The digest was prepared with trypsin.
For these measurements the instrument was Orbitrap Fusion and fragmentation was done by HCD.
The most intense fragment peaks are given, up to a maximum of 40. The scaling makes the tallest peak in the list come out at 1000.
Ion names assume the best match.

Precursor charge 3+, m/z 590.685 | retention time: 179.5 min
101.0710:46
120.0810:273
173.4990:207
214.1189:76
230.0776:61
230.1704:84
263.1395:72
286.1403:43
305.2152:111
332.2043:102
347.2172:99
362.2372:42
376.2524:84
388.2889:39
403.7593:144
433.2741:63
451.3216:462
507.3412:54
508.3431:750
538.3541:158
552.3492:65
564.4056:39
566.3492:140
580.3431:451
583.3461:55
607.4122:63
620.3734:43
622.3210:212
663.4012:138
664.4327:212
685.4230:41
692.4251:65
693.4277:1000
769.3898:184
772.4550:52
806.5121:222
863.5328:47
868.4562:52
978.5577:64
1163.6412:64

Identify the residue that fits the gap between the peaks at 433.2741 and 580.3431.
With a residue mass of 147.0684, phenylalanine (F) matches the gap of 147.0690.

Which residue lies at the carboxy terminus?
K = lysine.

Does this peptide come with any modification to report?
Yes. Present: a TMTpro tag on the N-terminus and a TMTpro tag on K13.

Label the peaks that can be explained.
m/z 451.3216: y1 +K(tmtpro)
m/z 508.3431: y2 +G
m/z 607.4122: y3 +V
m/z 664.4327: y4 +G
m/z 376.2524: b1 +(tmtpro)-A
m/z 433.2741: b2 +G
m/z 580.3431: b3 +F
m/z 693.4277: b4 +L
m/z 806.5121: b5 +I
m/z 863.5328: b6 +G
m/z 978.5577: b7 +D
m/z 1163.6412: b10 +GAG
m/z 552.3492: a3
m/z 214.1189: internal GVG
m/z 230.0776: internal GDG
m/z 286.1403: internal IGD
m/z 120.0810: immonium F
m/z 305.2152: whole tag

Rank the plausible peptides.
(tmtpro)-AGFLIGDGAGVGK(tmtpro) (very high)